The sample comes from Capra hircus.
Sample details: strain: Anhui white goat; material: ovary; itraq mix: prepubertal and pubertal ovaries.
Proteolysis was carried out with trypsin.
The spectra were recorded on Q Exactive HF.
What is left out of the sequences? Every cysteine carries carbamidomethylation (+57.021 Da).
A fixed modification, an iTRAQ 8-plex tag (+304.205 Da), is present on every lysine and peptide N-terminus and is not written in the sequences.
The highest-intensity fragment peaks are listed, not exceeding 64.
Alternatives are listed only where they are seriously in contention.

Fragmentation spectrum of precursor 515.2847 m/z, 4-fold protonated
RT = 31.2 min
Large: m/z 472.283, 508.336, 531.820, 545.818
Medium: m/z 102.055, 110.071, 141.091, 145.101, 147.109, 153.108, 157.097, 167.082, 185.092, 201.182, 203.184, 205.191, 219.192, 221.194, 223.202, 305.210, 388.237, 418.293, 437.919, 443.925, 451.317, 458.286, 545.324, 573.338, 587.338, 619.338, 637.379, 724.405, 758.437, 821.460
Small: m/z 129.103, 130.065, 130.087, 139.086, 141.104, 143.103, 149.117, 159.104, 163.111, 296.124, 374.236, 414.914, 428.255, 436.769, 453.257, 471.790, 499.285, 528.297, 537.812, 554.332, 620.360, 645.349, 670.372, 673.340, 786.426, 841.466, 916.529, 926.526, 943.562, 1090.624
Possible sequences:
- LSNRPAFM(+15.99)PSEGK	0.50
- ISNRPAFM(+15.99)PSEGK	0.50
Measured neutral mass: 2057.110 Da
Identified fragments for the leading candidate:
- y1 +K, 451.317
- y2 +G, 508.336
- y3 +E, 637.379
- y4 +S, 724.405
- y5 +P, 821.460
- b1 +L, 418.293
- b4(2+) +SNR, 388.237
- b5(2+) +P, 436.769
- b6 +A, 943.562
- b6(2+), 472.283
- b7 +F, 1090.624
- b7(2+), 545.818
- b8(2+) +M(+15.99), 619.338
- y3-NH3, 620.360
- b4-NH3, 758.437
- b5-NH3(2+), 428.255
- b6-NH3, 926.526
- p-CH4SO(4+), 499.285
- int(PS-CO), 157.097
- int(PS-H2O), 167.082
- int(PS), 185.092
- Imm-E, 102.055
- whole tag, 305.210